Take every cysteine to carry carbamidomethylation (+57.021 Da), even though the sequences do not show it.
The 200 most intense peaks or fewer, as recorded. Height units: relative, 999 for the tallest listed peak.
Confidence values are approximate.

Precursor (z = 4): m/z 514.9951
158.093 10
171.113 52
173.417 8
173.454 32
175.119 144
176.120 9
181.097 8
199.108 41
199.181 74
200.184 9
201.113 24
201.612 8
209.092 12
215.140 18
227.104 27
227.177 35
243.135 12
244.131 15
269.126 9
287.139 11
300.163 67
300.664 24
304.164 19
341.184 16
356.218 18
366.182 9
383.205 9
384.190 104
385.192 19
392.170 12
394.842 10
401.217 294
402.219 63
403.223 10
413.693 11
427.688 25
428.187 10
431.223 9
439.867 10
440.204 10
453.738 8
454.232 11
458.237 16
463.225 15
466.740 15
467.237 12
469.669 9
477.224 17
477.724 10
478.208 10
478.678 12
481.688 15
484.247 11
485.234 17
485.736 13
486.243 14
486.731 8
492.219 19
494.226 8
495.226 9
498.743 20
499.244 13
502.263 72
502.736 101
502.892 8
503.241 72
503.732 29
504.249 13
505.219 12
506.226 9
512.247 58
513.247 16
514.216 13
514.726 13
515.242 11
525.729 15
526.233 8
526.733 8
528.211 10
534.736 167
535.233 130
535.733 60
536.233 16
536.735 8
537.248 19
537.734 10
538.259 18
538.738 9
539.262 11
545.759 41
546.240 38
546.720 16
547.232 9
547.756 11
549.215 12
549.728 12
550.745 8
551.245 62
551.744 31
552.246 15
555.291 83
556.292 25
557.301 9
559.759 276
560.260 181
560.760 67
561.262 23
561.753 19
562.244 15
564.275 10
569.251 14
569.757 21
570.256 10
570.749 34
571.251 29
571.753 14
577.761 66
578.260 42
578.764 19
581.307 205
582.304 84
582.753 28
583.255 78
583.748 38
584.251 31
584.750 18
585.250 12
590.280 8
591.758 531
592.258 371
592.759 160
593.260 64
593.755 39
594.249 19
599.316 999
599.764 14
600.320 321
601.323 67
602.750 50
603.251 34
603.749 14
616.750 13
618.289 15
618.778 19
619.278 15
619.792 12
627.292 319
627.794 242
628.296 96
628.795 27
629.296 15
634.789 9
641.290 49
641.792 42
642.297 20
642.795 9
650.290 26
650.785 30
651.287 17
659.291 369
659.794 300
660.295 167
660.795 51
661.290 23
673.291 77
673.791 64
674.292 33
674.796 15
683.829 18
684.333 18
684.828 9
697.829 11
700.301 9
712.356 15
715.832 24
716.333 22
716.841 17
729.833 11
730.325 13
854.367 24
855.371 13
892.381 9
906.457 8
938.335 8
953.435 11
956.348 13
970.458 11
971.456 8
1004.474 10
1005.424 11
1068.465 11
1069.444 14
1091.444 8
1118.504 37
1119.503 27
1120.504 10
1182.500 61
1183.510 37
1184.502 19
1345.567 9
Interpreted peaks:
y1 175.119
y2 304.164
y3 401.217
y3²⁺ 201.113
y4 502.263
y5 599.316
y5²⁺ 300.163
b2 227.177
b3 356.218
b7 854.367
b8 953.435
b9 1068.465
b10 1182.500
b11 1345.567
y1-NH3 158.093
y2-NH3 287.139
y3-H2O 383.205
y3-NH3 384.190
y4-H2O 484.247
y4-NH3 485.234
y5-H2O 581.307
b10-CH4SO 1118.504
a2 199.181
DNYI internal 506.226
a2 isotope 200.184
y3²⁺ isotope 201.612
y5²⁺ isotope 300.664
y3-NH3 isotope 385.192
y3 isotope 402.219
y3 2nd isotope 403.223
y5 isotope 600.320
y5 2nd isotope 601.323
b7 isotope 855.371
b10-CH4SO isotope 1119.503
b10-CH4SO 2nd isotope 1120.504
b10 isotope 1183.510
Best match: ILELM[Oxidation]EAVDNYIPTPER and a calcium ion in place of two protons (+37.947 Da), position not fixed by the fragments [very likely]
Organism: Fusobacterium nucleatum

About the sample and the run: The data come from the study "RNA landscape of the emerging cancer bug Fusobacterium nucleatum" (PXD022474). Source organism: Fusobacterium nucleatum subsp. nucleatum ATCC 23726. The proteins underwent trypsin digestion. Which instrument and fragmentation? Orbitrap Fusion and HCD.